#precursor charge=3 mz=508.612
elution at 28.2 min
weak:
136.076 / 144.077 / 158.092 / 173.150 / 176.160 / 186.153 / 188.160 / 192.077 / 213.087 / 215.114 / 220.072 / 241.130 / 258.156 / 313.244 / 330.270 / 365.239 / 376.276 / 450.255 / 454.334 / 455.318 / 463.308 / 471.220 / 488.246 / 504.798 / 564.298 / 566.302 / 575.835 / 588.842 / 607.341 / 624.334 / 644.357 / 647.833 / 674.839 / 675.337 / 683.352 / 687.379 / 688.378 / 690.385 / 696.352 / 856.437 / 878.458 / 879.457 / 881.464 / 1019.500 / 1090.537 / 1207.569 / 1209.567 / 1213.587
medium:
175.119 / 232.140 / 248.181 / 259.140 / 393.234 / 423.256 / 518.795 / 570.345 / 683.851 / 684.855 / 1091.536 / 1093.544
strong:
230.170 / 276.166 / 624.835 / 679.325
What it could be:
#1 (tmt)-YGNDK(tmt)PDTR (0.99)
Calculated mass: 1522.8146 Da | Intensity explained: 69% | Bond coverage: 7 of 8 | Species: Drosophila melanogaster | Measured neutral mass: 1522.814 Da
Marked peaks:
276.166: y(2)
624.835: b(7)²⁺
230.170: tag ion
679.325: b(4)
175.119: y(1)
518.795: b(5)²⁺
570.345: DK(tmt)P internal
423.256: y(5)²⁺
259.140: y(2)-NH3
393.234: b(1)
158.092: y(1)-NH3
564.298: b(3)
488.246: y(4)
365.239: a(1)
450.255: b(2)
136.076: immonium Y
471.220: y(4)-NH3
258.156: y(2)-H2O
213.087: PD internal
566.302: y(8)²⁺
644.357: GNDK(tmt) internal
455.318: K(tmt)P internal

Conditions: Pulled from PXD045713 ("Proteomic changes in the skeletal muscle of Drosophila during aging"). The sample derives from Drosophila melanogaster. Sample conditions: run type: fraction series; strain: w1118; material: thorax (skeletal muscle), male; mixed conditions: age 1 week and 8 weeks; fraction: 13. Cleaved with trypsin. The measurements used Orbitrap Fusion as the mass spectrometer and HCD for fragmentation.